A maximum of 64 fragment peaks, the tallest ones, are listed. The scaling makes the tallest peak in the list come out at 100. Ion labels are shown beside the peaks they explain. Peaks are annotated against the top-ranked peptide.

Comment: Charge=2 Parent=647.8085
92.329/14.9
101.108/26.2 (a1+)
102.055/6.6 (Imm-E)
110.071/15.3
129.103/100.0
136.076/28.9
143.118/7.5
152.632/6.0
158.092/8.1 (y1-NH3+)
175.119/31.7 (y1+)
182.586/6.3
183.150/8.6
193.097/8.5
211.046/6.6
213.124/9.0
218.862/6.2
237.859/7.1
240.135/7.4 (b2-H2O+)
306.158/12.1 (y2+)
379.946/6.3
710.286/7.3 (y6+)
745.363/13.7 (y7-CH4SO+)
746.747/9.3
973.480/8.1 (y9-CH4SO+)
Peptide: KEEVVGAEM(ox)MR
Probability correct: 0.75
Other possibilities: KEEVVGAEMM(ox)R - 0.15
These differ only in where the modification sits.
Precursor neutral mass: 1293.602 Da

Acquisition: Enzymatic digestion was performed using trypsin. How were the ions fragmented? By HCD.